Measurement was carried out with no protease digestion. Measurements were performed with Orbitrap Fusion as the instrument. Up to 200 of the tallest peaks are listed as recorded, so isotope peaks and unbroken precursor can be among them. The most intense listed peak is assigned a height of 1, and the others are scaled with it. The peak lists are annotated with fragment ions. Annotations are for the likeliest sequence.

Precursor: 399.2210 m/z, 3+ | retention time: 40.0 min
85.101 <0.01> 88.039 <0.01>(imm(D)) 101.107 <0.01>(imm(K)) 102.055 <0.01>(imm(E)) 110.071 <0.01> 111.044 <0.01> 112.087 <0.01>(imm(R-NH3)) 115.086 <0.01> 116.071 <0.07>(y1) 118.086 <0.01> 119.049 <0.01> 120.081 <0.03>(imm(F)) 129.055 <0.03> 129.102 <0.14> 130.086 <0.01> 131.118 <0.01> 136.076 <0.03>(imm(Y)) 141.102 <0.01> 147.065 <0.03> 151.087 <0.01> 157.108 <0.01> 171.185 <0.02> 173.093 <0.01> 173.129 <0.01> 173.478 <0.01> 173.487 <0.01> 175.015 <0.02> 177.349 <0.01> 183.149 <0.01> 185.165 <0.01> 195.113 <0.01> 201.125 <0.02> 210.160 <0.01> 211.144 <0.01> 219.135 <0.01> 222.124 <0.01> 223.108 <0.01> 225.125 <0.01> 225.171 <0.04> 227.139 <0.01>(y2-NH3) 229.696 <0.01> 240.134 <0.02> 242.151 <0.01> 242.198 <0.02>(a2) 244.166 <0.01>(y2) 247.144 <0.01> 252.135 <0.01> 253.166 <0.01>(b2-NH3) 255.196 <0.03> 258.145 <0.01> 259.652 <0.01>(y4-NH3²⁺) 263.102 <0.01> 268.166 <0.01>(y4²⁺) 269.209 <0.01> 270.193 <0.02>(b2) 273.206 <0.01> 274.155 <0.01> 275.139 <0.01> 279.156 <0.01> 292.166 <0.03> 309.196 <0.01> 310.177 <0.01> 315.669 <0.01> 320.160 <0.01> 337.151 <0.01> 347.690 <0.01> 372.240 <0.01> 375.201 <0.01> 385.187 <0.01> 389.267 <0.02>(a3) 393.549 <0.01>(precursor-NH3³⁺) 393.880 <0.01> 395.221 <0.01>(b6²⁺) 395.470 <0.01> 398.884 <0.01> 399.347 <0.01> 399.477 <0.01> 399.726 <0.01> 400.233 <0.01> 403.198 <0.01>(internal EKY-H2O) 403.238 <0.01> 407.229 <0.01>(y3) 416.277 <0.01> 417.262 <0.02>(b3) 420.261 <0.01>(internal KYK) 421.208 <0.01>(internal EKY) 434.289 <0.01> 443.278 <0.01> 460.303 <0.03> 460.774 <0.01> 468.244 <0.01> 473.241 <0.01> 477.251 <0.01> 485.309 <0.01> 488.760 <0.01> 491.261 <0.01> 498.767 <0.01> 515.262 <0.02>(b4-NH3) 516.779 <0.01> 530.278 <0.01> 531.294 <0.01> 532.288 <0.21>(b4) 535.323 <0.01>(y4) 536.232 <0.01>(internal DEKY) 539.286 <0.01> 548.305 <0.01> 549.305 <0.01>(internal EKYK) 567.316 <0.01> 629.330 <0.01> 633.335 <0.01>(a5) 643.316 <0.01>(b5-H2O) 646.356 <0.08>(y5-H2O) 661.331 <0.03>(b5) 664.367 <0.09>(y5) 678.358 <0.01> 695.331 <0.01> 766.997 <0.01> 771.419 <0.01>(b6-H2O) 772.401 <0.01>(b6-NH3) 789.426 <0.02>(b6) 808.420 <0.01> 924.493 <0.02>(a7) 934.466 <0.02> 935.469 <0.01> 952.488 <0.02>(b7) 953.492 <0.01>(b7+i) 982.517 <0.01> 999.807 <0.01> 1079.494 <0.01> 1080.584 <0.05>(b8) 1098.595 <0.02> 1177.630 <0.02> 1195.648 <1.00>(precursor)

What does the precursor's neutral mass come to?
(m/z − 1.00728) × 3 = 1194.641 Da.

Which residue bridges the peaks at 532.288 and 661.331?
A difference of 129.043 is observed; it matches glutamate (E), residue mass 129.043.

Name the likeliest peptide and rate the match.
#1 RLFDEKYKP: 99%

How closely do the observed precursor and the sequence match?
The calculated m/z equals 399.2205; accordingly, the error equals +1.2 ppm.

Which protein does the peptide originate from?
Mitochondrial import inner membrane translocase subunit Tim29 (TIMM29, Q9BSF4), residues 211 to 219.

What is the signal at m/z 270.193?
At m/z 270.193: b2, corresponding to the first 2 residues (RL), charge 1+.

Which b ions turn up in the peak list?
b2, b3, b4, b5, b6, b7 and b8.